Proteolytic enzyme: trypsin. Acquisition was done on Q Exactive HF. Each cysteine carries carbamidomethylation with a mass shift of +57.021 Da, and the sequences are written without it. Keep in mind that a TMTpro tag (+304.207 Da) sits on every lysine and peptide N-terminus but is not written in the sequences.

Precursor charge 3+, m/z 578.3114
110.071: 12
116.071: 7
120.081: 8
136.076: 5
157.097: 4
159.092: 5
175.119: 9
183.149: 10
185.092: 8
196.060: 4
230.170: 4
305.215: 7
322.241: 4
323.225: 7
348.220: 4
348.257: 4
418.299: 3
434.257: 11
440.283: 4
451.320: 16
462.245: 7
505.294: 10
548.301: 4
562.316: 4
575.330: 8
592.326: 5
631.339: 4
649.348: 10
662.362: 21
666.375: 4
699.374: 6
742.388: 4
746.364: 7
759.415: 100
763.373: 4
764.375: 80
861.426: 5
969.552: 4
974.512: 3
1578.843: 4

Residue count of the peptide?
13 amino acid residues.

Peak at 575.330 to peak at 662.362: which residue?
Taking the difference yields 87.032, in agreement with serine (S), residue mass 87.032.

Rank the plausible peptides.
EASGDPIPSITWR
Estimated probability: 0.99

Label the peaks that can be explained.
175.119: y1
462.245: y3
575.330: y4
662.362: y5
759.415: y6
969.552: y8
434.257: b1
505.294: b2
592.326: b3
649.348: b4
764.375: b5
861.426: b6
974.512: b7
742.388: y6-NH3
631.339: b4-H2O
746.364: b5-H2O
157.097: internal PS-CO
185.092: internal PS
159.092: immonium W
305.215: tag ion

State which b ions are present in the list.
b1, b2, b3, b4, b5, b6 and b7.

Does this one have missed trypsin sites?
No missed cleavages.

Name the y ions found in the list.
y1, y3, y4, y5, y6 and y8.